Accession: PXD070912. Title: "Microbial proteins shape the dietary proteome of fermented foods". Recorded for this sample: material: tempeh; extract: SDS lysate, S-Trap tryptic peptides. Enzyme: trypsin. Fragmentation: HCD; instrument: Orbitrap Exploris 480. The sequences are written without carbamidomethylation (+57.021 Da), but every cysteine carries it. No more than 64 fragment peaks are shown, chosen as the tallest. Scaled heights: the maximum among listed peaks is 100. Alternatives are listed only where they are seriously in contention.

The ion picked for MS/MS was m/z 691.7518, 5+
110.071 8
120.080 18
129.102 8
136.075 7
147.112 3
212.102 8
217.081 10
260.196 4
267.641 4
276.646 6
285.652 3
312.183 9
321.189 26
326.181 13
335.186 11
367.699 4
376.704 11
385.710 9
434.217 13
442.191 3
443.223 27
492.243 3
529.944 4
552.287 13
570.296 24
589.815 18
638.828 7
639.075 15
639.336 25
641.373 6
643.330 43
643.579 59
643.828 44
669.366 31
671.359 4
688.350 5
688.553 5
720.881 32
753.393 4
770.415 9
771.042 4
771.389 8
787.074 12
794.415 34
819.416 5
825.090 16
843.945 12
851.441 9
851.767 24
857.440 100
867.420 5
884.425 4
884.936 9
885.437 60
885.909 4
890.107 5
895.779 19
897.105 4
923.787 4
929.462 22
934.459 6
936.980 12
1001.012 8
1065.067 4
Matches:
* TGRGPTVTDPNTEKQGEVFYVPRDENLGHLK (confidence 99%)
Theoretical neutral mass: 3453.7277 Da
Explained intensity: 66%
Bonds covered: 16 of 30
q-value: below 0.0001
Precursor neutral mass: 3453.723 Da
Labelled peaks:
y22+++ 857.440
b9 885.437
y13++ 794.415
y12++ 720.881
b7 669.366
b9++ 443.223
b6 570.296
y24+++ 929.462
y23+++ 895.779
immonium F 120.080
y10++ 589.815
y21+++ 825.090
b7-H2O++ 326.181
b9-H2O++ 434.217
b6-H2O 552.287
y14++ 843.945
y20+++ 787.074
y16++ 936.980
b8-H2O++ 376.704
b7++ 335.186
int(TD) 217.081
b8 770.415
b8++ 385.710
y1-H2O 129.102
y17++ 1001.012
int(PN) 212.102
immonium H 110.071
immonium Y 136.075
b18++ 934.459
a7 641.373
b6-H2O++ 276.646
p-NH3^5 M+1 688.553
p-NH3^5 688.350
b9-H2O 867.420
y18++ 1065.067
y2 260.196
y19+++ 753.393
y13+++ 529.944
y1 147.112
int(PNTE) 442.191
b6++ 285.652